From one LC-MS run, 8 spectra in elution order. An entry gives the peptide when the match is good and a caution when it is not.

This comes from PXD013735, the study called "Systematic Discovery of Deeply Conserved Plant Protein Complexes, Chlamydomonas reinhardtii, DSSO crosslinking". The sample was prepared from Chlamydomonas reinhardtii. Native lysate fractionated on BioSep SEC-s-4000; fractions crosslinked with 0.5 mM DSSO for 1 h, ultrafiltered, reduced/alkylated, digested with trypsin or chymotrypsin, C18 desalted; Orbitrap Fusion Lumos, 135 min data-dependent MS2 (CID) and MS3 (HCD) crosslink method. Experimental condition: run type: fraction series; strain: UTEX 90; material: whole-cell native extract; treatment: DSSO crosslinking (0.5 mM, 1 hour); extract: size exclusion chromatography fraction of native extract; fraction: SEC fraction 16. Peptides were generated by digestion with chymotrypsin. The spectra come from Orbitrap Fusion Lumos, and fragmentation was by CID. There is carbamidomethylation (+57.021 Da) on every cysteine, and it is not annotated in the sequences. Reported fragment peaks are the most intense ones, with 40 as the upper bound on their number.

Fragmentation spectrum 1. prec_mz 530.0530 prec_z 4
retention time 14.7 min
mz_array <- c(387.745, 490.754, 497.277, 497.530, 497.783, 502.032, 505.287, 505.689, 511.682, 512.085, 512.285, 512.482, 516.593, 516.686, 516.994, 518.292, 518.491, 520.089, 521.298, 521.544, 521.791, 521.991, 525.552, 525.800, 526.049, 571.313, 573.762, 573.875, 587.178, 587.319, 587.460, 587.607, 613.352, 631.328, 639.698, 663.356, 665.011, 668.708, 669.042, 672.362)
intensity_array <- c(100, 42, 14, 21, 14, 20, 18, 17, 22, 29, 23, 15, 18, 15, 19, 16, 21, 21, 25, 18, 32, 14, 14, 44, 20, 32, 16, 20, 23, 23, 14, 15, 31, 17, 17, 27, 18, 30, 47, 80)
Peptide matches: no reliable match

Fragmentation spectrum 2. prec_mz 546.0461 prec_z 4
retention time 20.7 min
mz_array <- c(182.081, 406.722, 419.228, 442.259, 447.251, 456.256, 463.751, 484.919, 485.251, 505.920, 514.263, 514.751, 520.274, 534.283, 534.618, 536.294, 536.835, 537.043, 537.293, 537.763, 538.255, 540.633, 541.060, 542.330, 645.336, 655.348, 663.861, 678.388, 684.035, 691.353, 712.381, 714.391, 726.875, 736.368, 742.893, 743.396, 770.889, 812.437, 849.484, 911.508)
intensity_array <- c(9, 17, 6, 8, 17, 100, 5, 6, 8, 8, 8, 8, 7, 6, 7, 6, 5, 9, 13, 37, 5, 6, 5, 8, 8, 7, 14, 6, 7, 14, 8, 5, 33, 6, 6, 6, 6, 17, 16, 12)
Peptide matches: {"KLAPASESAANTQDRVPVGAKA": "strong"}
Chemical formula: C92H157N29O32 | Error: +0.2 ppm | Taxon: Chlamydomonas reinhardtii | Residues whose order the peaks leave open: K1-E7, S8-A9, N11-R15, P17-A20, K21-A22
Fragment assignments:
| m/z | ion |
|---|---|
| 419.228 | y(12)+++ |
| 463.751 | b(10)++ |
| 514.263 | b(15)+++ |
| 542.330 | y(6) |
| 655.348 | b(20)+++ |
| 663.861 | y(13)++ |
| 742.893 | y(15)++ |
| 743.396 | y(15)++ isotope |
| 770.889 | b(15)++ |

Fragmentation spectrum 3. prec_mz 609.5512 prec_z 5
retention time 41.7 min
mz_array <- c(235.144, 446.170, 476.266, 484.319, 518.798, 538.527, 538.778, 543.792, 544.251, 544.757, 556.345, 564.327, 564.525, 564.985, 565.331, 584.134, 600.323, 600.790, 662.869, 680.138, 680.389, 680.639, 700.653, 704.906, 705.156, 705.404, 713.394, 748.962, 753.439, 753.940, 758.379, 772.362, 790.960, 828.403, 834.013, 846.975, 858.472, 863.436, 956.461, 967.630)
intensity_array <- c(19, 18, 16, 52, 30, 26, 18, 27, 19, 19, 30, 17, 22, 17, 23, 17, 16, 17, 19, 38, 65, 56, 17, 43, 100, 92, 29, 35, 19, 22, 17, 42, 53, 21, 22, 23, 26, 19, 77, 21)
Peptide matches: {"NLVIVKKGEQELPGLTDEEKPRIRGPK": "weak"}
Fragment assignments:
| m/z | ion |
|---|---|
| 564.985 | y(15)+++ |
| 662.869 | y(11)++ |
| 713.394 | y(12)++ |
| 753.439 | b(14)++ |
| 753.940 | b(14)++ isotope |
| 846.975 | y(15)++ |

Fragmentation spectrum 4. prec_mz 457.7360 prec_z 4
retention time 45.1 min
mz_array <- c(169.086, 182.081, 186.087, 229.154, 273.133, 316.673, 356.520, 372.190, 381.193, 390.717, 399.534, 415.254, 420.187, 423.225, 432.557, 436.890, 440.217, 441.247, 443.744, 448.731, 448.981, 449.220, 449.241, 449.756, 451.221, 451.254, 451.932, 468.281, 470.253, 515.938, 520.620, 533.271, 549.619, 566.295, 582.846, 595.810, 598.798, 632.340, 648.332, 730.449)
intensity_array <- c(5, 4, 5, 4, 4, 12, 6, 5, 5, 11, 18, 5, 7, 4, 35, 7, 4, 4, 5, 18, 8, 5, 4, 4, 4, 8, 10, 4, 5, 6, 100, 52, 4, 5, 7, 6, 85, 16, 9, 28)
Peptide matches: {"RADKPIAEGEEVLHTY": "strong"}
Chemical formula: C80H126N22O27 | Error: -0.8 ppm | Taxon: Chlamydomonas reinhardtii | Residues whose order the peaks leave open: R1-E8, G9-E10
Fragment assignments:
| m/z | ion |
|---|---|
| 182.081 | y(1) |
| 316.673 | y(5)++ |
| 356.520 | b(10)+++ |
| 372.190 | y(6)-H2O++ |
| 381.193 | y(6)++ |
| 399.534 | b(11)+++ |
| 420.187 | y(3) |
| 432.557 | b(12)+++ |
| 441.247 | b(8)++ |
| 470.253 | b(13)+++ |
| 515.938 | b(14)+++ |
| 533.271 | y(4) |
| 549.619 | b(15)+++ |
| 598.798 | b(11)++ |
| 632.340 | y(5) |
| 648.332 | b(12)++ |

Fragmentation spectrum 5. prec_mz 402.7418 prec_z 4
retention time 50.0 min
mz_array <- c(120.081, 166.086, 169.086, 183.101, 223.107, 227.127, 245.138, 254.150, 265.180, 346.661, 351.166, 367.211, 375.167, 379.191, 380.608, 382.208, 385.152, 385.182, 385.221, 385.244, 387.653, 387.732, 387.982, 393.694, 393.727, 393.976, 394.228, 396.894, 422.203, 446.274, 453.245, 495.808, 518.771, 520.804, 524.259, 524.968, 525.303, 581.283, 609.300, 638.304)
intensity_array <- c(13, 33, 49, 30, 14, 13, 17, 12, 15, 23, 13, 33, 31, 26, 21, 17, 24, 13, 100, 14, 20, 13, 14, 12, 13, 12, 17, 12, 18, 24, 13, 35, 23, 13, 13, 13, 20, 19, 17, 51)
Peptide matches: {"NKLNFVRVINKVY selected as M+1": "weak"}
Fragment assignments:
| m/z | ion |
|---|---|
| 120.081 | imm F |
| 227.127 | b(4)-NH3++ |
| 446.274 | y(7)++ |
| 453.245 | b(4)-NH3 |
| 495.808 | y(8)++ |

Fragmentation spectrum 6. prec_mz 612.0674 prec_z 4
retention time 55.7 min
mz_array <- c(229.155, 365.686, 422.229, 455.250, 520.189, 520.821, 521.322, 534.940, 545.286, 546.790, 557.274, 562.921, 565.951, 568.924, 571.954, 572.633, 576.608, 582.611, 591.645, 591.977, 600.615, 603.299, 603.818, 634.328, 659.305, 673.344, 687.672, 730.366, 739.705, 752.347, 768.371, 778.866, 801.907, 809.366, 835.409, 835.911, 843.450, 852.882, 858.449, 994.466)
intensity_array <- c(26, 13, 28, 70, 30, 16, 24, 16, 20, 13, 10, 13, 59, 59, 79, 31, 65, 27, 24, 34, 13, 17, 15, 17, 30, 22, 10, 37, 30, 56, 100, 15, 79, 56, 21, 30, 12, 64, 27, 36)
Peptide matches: {"ISPCFRVREGDSVVIGQCRPL": "strong"}
Chemical formula: C104H173N33O31S2 | Error: -0.5 ppm | Taxon: Chlamydomonas reinhardtii | Residues whose order the peaks leave open: I1-V14, P20-L21
Fragment assignments:
| m/z | ion |
|---|---|
| 229.155 | y(2) |
| 365.686 | y(6)++ |
| 422.229 | y(7)++ |
| 534.940 | b(14)+++ |
| 545.286 | y(4) |
| 572.633 | b(15)+++ |
| 591.645 | b(16)+++ |
| 591.977 | b(16)+++ isotope |
| 634.328 | b(17)+++ |
| 673.344 | y(5) |
| 687.672 | b(18)+++ |
| 730.366 | y(6) |
| 739.705 | b(19)+++ |
| 801.907 | b(14)++ |
| 843.450 | y(7) |
| 858.449 | b(15)++ |

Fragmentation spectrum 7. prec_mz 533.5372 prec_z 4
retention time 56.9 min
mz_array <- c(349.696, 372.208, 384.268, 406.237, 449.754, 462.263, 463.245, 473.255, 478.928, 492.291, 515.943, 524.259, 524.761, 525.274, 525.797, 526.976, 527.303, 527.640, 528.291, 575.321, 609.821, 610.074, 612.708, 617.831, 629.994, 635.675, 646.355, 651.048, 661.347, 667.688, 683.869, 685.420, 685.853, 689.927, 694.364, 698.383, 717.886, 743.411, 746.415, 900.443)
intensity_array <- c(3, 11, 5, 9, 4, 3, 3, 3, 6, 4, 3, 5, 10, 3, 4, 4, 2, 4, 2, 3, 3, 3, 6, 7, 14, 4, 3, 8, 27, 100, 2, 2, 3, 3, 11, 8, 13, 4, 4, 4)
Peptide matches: {"YDPLKKETNLNAPAIKEW selected as M+1": "weak"}
Fragment assignments:
| m/z | ion |
|---|---|
| 372.208 | y(6)++ |
| 463.245 | b(12)+++ |
| 575.321 | y(4) |
| 646.355 | y(5) |
| 685.853 | b(12)-NH3++ |
| 694.364 | b(12)++ |
| 743.411 | y(6) |

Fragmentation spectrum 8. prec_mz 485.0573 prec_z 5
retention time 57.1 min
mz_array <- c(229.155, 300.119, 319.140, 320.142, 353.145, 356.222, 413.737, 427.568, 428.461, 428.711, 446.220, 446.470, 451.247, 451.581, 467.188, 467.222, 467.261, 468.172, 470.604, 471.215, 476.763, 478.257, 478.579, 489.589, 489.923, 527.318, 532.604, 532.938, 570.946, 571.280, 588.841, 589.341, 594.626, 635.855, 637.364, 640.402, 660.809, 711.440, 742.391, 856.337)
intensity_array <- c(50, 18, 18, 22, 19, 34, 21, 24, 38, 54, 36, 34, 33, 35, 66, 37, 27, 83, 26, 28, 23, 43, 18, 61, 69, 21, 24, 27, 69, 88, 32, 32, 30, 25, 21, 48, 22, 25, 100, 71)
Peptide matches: {"KDILGLADEDAAPVHIEVGRRM[Oxidation]": "moderate", "KDILGLADEDAAPVH[Oxidation]IEVGRRM": "very weak"}
Positional isomers that this scan does not fully resolve.
Taxon: Chlamydomonas reinhardtii
Fragment assignments (best match):
| m/z | ion |
|---|---|
| 356.222 | b(7)++ |
| 413.737 | b(8)++ |
| 427.568 | y(11)+++ |
| 451.247 | y(12)+++ |
| 451.581 | y(12)+++ isotope |
| 478.257 | y(3) |
| 489.589 | y(13)+++ |
| 489.923 | y(13)+++ isotope |
| 527.318 | b(5) |
| 532.604 | y(14)+++ |
| 532.938 | y(14)+++ isotope |
| 570.946 | y(15)+++ |
| 571.280 | y(15)+++ isotope |
| 594.626 | y(16)+++ |
| 640.402 | b(6) |
| 711.440 | b(7) |